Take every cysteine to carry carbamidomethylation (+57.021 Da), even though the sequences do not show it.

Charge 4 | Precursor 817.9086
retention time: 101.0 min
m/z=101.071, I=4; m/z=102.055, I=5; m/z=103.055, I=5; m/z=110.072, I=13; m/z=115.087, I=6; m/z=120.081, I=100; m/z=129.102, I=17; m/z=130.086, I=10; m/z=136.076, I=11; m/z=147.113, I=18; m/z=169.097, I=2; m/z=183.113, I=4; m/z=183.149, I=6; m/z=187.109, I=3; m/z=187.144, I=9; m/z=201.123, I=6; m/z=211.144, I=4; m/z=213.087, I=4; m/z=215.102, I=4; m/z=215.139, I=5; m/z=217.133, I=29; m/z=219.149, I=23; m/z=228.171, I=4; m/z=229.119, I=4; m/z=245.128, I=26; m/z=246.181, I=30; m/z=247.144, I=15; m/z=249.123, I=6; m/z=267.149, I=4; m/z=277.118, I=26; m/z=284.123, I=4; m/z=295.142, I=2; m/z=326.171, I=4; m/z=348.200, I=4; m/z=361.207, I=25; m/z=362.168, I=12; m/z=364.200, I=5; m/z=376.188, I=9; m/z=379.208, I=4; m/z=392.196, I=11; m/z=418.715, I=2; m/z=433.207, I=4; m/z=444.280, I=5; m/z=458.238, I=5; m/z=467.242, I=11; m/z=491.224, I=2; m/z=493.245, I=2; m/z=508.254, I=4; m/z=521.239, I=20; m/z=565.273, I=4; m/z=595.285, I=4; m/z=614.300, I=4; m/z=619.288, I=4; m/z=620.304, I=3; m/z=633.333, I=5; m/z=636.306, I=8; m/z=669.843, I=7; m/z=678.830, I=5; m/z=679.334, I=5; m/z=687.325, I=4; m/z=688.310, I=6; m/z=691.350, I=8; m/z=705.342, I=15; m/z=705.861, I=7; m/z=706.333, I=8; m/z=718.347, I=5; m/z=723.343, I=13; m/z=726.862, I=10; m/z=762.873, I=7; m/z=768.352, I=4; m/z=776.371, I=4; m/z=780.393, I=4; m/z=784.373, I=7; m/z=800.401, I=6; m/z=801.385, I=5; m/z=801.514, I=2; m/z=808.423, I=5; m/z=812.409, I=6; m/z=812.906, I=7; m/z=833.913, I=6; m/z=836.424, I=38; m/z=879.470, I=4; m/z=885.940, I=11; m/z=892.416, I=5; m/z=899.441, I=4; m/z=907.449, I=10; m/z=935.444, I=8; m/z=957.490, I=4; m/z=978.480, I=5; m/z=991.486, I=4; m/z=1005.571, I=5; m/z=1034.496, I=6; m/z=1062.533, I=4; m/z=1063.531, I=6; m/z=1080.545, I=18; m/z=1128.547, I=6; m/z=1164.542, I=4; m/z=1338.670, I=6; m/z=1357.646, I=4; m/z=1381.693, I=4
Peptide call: QIHEGASLPFFEVFVDAPLHVCEQ[Deamidated]RDVK, probable, 95%
PTMs: deamidation on Q24 | Elemental formula: C148H222N38O44S | Precursor mass error: +0.9 ppm | Neutral mass: 3267.605 Da
Labelled peaks: a1 = 101.071, imm E = 102.055, imm H = 110.072, imm F = 120.081, y1-H2O = 129.102, y1-NH3 = 130.086, y1 = 147.113, int. AP = 169.097, int. SL-H2O = 183.113, int. LP-CO = 183.149, int. VD-CO = 187.109, int. SL = 201.123, int. LP = 211.144, int. VD = 215.102, int. PF-CO = 217.133, int. VF-CO = 219.149, y2-H2O = 228.171, int. EV = 229.119, int. PF = 245.128, y2 = 246.181, int. VF = 247.144, int. FE-CO = 249.123, int. FF-CO = 267.149, int. FE = 277.118, int. DAP = 284.123, int. FF = 295.142, int. PLH = 348.200, y3 = 361.207, int. FVD = 362.168, int. FEV = 376.188, b3 = 379.208, int. PFF = 392.196, b8^2+ = 418.715, int. FVDA = 433.207, b9-H2O^2+ = 458.238, b9^2+ = 467.242, b4-NH3 = 491.224, b4 = 508.254, int. PFFE = 521.239, b5 = 565.273, b6-NH3 = 619.288, int. PFFEV = 620.304, b6 = 636.306, b12^2+ = 678.830, b12^2+ isotope = 679.334, y11^2+ = 691.350, y12-NH3^2+ = 718.347, b7 = 723.343, y12^2+ = 726.862, y13^2+ = 784.373, y14^2+ = 833.913, b8 = 836.424, y15^2+ = 907.449, y8 = 1034.496, b10-H2O = 1062.533, b10-NH3 = 1063.531, b10 = 1080.545, y11 = 1381.693

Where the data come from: Taxon: Homo sapiens. The sample: material: colon tissue; method: LC-MS/MS, Q Exactive HF. The protease here was trypsin. MS/MS fragmentation: HCD.